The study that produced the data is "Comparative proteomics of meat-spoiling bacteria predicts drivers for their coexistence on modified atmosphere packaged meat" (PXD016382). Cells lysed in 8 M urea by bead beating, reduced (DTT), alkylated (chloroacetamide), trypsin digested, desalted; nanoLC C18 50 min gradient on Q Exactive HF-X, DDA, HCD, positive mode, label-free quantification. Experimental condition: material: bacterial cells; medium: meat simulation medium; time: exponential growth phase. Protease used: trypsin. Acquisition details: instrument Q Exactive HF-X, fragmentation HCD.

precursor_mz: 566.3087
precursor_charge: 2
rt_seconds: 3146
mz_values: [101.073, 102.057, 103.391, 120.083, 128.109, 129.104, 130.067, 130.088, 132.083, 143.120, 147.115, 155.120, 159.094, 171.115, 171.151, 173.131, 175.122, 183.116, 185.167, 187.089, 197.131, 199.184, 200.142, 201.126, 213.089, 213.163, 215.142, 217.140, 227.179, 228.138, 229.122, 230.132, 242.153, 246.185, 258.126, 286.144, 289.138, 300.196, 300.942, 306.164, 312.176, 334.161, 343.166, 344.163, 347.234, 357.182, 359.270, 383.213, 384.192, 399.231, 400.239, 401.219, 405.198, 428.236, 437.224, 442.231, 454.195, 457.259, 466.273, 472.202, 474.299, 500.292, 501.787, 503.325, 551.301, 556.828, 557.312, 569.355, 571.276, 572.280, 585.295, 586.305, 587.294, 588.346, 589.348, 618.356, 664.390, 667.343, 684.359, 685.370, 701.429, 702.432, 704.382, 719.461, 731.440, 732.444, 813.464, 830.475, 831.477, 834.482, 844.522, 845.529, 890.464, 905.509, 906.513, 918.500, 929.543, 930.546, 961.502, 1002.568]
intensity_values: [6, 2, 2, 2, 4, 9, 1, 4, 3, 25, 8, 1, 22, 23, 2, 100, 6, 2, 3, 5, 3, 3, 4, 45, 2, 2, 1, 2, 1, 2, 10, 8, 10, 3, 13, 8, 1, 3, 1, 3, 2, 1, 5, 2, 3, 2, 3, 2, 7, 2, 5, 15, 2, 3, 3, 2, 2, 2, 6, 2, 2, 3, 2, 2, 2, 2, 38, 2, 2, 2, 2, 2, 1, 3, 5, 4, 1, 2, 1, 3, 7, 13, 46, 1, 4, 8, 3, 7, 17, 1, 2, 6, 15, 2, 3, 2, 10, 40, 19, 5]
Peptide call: AVAWFGVPER
Confidence: high
Modified residues: none
Calculated mass: 1130.5873 Da
Error: +13.7 ppm
Matched intensity: 35%
Backbone bonds with an ion: 7 of 9
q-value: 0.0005
Protein: Gfo/Idh/MocA family oxidoreductase (BTBSAS_160018, A0A1D2KBP8)
Organism: Brochothrix thermosphacta
Peptide ends: one end was not made by the enzyme
Peak assignments: 175.12 [y1 +R], 401.22 [y3 +PE], 500.29 [y4 +V], 557.31 [y5 +G], 704.38 [y6 +F], 890.46 [y7 +W], 961.50 [y8 +A], 171.12 [b2 +AV], 242.15 [b3 +A], 428.24 [b4 +W], 383.21 [y3-H2O], 384.19 [y3-NH3], 437.22 [y7-NH3++], 143.12 [a2], 400.24 [a4], 405.20 [internal-AWF], 102.06 [imm E], 120.08 [imm F], 159.09 [imm W]